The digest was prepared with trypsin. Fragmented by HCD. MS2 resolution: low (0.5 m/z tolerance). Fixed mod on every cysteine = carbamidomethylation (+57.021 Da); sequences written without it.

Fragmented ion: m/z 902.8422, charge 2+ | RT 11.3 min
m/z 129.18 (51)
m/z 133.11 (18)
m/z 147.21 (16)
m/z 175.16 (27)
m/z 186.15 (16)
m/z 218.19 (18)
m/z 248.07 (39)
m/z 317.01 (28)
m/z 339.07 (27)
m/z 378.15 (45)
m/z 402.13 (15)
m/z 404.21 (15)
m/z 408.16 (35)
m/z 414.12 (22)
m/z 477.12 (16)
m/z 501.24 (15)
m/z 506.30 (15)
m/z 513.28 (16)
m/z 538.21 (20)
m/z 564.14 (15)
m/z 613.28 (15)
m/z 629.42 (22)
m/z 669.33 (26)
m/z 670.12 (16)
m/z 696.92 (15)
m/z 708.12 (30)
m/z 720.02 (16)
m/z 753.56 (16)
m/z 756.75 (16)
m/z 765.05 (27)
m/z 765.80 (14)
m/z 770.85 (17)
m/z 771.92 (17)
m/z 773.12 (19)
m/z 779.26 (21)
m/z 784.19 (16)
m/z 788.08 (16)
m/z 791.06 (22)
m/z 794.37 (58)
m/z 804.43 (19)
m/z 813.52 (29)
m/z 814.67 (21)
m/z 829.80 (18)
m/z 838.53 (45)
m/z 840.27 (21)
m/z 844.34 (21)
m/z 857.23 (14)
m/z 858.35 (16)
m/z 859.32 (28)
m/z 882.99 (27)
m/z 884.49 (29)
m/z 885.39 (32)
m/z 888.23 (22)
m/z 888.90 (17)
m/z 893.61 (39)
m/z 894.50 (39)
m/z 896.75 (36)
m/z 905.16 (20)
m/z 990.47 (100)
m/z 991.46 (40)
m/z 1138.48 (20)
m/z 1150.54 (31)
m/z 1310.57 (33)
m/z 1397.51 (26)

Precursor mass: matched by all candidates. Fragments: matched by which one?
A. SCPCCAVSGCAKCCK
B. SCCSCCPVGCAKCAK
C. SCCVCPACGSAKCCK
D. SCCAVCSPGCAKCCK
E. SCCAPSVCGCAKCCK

B
b and y ions matched in the spectrum: 7 for A, 15 for B, 10 for C, 9 for D and 9 for E.

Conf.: 0.99
Fragment ions: 129.18 is y1-18, 147.21 is y1, 218.19 is y2, 248.07 is b2, 378.15 is y3, 408.16 is b3, 477.12 is b4-18, 506.30 is y4, 779.26 is y13(2+), 794.37 is y7, 829.80 is b14(2+), 859.32 is y14(2+), 990.47 is y9, 991.46 is y9+i, 1150.54 is y10, 1310.57 is y11, 1397.51 is y12